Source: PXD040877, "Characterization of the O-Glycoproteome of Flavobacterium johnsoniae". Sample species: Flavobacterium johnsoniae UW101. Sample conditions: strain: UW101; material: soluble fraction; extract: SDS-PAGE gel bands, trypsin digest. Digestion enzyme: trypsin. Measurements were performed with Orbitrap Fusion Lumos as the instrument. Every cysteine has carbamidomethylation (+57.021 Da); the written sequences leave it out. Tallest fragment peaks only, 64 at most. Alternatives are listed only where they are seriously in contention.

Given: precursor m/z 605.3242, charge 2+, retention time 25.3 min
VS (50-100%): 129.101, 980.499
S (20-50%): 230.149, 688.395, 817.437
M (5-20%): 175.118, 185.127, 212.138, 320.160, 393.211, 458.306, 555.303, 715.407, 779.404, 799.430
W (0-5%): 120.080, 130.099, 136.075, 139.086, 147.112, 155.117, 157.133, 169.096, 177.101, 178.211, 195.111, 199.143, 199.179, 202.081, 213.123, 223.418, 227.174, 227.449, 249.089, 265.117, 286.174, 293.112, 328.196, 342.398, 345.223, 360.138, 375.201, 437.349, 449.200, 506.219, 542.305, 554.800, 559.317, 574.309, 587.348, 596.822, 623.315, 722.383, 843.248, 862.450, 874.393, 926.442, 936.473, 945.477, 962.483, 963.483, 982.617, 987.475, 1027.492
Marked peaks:
  175.118 y1
  345.223 y3
  458.306 y4
  587.348 y5
  688.395 y6
  817.437 y7
  980.499 y8
  554.800 y9 2+
  230.149 b2
  393.211 b3
  328.196 y3-NH3
  799.430 y7-H2O
  962.483 y8-H2O
  212.138 b2-H2O
  213.123 b2-NH3
  375.201 b3-H2O
  265.117 int(YE-CO)
  293.112 int(YE)
  360.138 int(ETE)
  136.075 Imm-Y
Ranking: {"TKYETELGLR": "high, 99%"}
Mods: none; Calculated mass: 1208.6401 Da; Mass error: -5.2 ppm; Cleavages seen: 8 of 9; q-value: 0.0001
Likely interfering peptide: AITM(ox)GVSTIM(ox)R [z=2] - b2 185.127, b3 286.174, y5 623.315, y6 722.383, y7 779.404, y8 926.442, y9 1027.492